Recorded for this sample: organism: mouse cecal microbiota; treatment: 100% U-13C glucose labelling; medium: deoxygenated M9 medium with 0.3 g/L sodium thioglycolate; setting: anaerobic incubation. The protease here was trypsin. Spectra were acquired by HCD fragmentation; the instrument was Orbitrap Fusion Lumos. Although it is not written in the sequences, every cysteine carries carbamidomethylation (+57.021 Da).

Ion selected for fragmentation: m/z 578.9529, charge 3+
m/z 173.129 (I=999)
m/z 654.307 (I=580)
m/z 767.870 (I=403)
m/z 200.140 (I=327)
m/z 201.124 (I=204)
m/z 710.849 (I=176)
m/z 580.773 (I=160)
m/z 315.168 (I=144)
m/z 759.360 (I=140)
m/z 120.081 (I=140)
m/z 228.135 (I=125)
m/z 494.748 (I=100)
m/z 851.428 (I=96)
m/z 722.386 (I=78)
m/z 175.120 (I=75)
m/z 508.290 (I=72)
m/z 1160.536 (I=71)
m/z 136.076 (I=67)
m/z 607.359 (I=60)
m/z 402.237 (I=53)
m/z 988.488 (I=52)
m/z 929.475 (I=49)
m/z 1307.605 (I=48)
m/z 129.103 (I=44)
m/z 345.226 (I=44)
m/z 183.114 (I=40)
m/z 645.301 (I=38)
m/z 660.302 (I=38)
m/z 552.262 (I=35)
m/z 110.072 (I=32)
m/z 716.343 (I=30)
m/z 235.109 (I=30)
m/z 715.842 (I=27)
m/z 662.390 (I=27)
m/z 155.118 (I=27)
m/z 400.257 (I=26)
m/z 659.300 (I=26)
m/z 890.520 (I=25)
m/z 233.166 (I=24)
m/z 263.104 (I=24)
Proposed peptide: SLNIFGDHEDVYAVR
Confidence: 99%
Mods: none
Explained intensity: 91%
Cleavages seen: 12 of 14
Observed mass: 1733.837 Da
Order not fixed by the main ion series: S1-L2, A13-V14
What each peak is:
ion	m/z
a2	173.129
y11(2+)	654.307
y13(2+)	767.870
int(LN-28)	200.140
b2	201.124
y12(2+)	710.849
y10(2+)	580.773
b3	315.168
y13-17(2+)	759.360
Imm-F	120.081
int(LN)	228.135
y8(2+)	494.748
y7	851.428
y6	722.386
y1	175.120
y4	508.290
y10	1160.536
Imm-Y	136.076
y5	607.359
y8	988.488
y11	1307.605
y3	345.226
b2-18	183.114
y11-18(2+)	645.301
y9(2+)	552.262
Imm-H	110.072
int(YA)	235.109